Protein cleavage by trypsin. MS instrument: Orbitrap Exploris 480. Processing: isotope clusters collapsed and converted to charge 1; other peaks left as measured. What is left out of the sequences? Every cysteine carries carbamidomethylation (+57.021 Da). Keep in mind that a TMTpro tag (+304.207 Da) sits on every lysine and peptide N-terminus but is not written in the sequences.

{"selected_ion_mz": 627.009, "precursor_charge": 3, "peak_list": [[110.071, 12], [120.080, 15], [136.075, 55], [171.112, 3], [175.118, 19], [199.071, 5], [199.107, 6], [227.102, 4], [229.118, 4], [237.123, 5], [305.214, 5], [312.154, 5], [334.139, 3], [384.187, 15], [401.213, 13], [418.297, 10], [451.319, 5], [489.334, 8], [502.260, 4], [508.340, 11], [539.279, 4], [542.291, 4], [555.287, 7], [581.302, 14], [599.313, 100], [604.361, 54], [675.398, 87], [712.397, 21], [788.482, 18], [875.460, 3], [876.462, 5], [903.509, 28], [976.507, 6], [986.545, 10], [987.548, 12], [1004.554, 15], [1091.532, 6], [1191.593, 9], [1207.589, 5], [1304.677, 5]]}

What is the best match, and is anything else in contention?
LADALDTYIPTPER [very strong, 99%]

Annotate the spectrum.
599.31 is y5, 675.40 is b4, 136.08 is Y immonium, 604.36 is b3, 903.51 is b6, 712.40 is y6, 175.12 is y1, 788.48 is b5, 384.19 is y3-NH3, 1004.55 is b7, 581.30 is y5-H2O, 401.21 is y3, 987.55 is b7-H2O iso1, 986.55 is b7-H2O, 418.30 is b1, 489.33 is b2, 976.51 is y8, 1091.53 is y9, 199.11 is PT internal, 305.21 is intact tag, 229.12 is LD internal, 227.10 is PE internal, 502.26 is y4, 875.46 is y7, 171.11 is PT-CO internal

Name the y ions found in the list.
y1, y3, y4, y5, y6, y7, y8 and y9.